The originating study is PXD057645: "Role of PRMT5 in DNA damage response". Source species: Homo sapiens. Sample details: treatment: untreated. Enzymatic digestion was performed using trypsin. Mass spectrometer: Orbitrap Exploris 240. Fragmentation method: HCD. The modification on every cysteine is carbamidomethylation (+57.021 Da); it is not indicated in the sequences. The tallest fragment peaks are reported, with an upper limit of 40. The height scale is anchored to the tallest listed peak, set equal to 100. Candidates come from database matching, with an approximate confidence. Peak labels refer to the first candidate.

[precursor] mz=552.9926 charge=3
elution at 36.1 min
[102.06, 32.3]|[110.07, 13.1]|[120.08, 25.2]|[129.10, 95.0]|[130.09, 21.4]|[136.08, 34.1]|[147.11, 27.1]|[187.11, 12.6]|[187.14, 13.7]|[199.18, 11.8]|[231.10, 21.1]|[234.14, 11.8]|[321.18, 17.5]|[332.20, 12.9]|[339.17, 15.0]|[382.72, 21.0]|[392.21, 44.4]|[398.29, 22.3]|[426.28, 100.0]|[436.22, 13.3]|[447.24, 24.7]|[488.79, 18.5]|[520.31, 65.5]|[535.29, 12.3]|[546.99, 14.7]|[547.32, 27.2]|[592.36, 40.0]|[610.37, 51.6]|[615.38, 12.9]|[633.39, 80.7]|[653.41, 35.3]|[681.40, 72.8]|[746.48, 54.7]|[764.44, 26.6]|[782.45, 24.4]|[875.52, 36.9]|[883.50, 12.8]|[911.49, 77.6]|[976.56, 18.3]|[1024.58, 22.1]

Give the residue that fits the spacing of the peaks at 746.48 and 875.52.
The gap is 129.04, which matches glutamate (E), residue mass 129.04.

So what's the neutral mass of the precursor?
With 1.00728 as the proton mass, (m/z − 1.00728) × 3 = 1655.956 Da.

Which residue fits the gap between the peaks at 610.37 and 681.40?
Difference 71.03, in line with alanine (A) (residue mass 71.04).

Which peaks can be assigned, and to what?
{"E immonium": 102.06, "y_1-H2O": 129.10, "y_1-NH3": 130.09, "y_1": 147.11, "internal-TE": 231.10, "y_2": 234.14, "y_3": 321.18, "b_7-H2O^2": 332.20, "b_8-H2O^2": 382.72, "y_4": 392.21, "a_4": 398.29, "b_4": 426.28, "b_9-H2O^2": 447.24, "y_9^2": 488.79, "y_5": 520.31, "p-H2O^3": 546.99, "p-H2O^3 M+1": 547.32, "b_6-H2O": 592.36, "b_6": 610.37, "y_6-H2O": 615.38, "y_6": 633.39, "a_7": 653.41, "b_7": 681.40, "y_7": 746.48, "b_8-H2O": 764.44, "b_8": 782.45, "y_8": 875.52, "a_9": 883.50, "b_9": 911.49, "y_9": 976.56, "b_10": 1024.58}

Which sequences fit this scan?
RIGVPSATEIIKASSK, 99%